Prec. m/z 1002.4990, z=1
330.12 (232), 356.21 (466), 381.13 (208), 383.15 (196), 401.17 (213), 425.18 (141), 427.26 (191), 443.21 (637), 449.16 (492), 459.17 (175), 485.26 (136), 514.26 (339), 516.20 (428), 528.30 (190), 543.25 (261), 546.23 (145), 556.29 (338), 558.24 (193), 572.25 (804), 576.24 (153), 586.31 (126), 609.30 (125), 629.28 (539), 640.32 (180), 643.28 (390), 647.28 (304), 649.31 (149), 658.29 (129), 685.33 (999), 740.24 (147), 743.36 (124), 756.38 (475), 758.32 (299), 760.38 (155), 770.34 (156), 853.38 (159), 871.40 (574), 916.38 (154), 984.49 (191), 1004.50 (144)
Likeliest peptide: IEIAEEADL (99%)
Modified residues: none; Formula: C43H71N9O18; Calculated mass: 1001.4917 Da; Precursor error: +0.0 ppm; Cleavages seen: 7 of 8; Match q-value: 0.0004; Source protein: NFX1-type zinc finger-containing protein 1 (ZNFX1, Q9P2E3); Protein's organism: Homo sapiens; Precursor neutral mass: 1001.492 Da
Labelled peaks:
330.12 232 int AEE
356.21 466 b(3)
381.13 208 ?
383.15 196 ?
401.17 213 int AEEA
425.18 141 ?
427.26 191 b(4)
443.21 637 int EIAE
449.16 492 ?
459.17 175 ?
485.26 136 ?
514.26 339 ?
516.20 428 ?
528.30 190 a(5)
543.25 261 ?
546.23 145 ?
556.29 338 b(5)
558.24 193 y(5)-H2O
572.25 804 ?
576.24 153 y(5)
586.31 126 ?
609.30 125 ?
629.28 539 y(6)-H2O
640.32 180 ?
643.28 390 ?
647.28 304 y(6)
649.31 149 ?
658.29 129 ?
685.33 999 b(6)
740.24 147 ?
743.36 124 ?
756.38 475 b(7)
758.32 299 ?
760.38 155 y(7)
770.34 156 ?
853.38 159 b(8)-H2O
871.40 574 b(8)
916.38 154 ?
984.49 191 prec-H2O
1004.50 144 ?

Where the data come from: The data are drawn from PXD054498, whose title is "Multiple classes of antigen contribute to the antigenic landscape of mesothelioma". Organism of origin: Homo sapiens. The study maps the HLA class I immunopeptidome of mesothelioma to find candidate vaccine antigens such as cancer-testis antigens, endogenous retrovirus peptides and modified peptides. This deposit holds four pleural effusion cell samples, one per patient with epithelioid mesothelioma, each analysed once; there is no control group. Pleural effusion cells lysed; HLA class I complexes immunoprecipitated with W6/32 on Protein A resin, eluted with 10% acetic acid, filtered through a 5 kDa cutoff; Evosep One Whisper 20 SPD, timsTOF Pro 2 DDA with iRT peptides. Sample conditions: material: pleural effusion cells; clinical group: epithelioid malignant pleural mesothelioma; extract: HLA class I peptides (W6/32 immunoprecipitation). Undigested sample; no protease applied. Source instrument: Bruker Daltonics timsTOF series.